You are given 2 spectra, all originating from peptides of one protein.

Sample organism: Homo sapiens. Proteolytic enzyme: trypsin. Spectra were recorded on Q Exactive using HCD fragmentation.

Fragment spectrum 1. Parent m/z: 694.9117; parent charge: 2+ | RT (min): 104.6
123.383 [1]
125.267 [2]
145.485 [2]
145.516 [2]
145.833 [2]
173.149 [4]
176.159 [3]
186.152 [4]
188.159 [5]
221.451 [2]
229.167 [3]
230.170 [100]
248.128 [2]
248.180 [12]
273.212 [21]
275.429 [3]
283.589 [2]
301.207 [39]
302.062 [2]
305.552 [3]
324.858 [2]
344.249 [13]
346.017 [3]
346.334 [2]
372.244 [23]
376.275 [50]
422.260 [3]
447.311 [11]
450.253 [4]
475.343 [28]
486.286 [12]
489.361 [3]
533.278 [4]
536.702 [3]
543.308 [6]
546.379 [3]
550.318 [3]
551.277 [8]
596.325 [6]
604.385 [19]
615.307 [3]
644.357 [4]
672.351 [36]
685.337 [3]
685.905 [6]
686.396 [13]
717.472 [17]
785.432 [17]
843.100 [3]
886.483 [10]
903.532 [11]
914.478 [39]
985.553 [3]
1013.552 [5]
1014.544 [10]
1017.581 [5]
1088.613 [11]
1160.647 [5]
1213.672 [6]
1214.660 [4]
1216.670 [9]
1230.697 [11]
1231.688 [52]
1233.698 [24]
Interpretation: [TMT6plex]-AANGELEVK[TMT6plex] (secure)
Fragment assignments: 230.170 -> whole tag, 273.212 -> a1, 301.207 -> b1, 344.249 -> a2, 372.244 -> b2, 376.275 -> y1, 475.343 -> y2, 486.286 -> b3, 543.308 -> b4, 604.385 -> y3, 644.357 -> a5, 672.351 -> b5, 685.905 -> precursor-H2O 2+, 686.396 -> precursor-NH3 2+, 717.472 -> y4, 785.432 -> b6, 886.483 -> a7, 903.532 -> y6, 914.478 -> b7, 985.553 -> a8, 1013.552 -> b8, 1017.581 -> y7, 1088.613 -> y8

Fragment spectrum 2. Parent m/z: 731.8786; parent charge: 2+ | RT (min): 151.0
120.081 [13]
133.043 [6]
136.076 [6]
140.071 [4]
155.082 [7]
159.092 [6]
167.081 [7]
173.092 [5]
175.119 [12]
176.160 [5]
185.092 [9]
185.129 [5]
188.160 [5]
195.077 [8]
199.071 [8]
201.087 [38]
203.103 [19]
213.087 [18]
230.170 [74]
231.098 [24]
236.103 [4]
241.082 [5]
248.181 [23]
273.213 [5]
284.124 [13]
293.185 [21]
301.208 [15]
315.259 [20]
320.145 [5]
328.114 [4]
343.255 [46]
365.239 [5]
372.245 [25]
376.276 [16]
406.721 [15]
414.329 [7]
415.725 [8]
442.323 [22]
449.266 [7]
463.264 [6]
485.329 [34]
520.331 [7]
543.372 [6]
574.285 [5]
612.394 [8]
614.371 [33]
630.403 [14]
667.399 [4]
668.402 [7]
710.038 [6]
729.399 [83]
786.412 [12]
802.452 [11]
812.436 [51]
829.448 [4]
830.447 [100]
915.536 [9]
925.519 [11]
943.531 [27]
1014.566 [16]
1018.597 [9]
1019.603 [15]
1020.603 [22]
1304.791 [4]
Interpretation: [TMT6plex]-AALEDTLAETEA (secure)
Fragment assignments: 185.129 -> internal AL, 201.087 -> y2-H2O, 203.103 -> internal ET-CO, 213.087 -> internal ET-H2O, 230.170 -> whole tag, 231.098 -> internal ET, 273.213 -> a1, 301.208 -> b1, 320.145 -> y3, 372.245 -> b2, 485.329 -> b3, 614.371 -> b4, 729.399 -> b5, 802.452 -> a6, 812.436 -> b6-H2O, 830.447 -> b6, 915.536 -> a7, 925.519 -> b7-H2O, 943.531 -> b7, 1014.566 -> b8

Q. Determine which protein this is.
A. Keratin, type I cytoskeletal 19 (KRT19, P08727).

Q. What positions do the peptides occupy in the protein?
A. AANGELEVK (103-111), AALEDTLAETEA (318-329).

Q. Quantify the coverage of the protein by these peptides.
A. Together they cover 21 out of 400 residues (5%).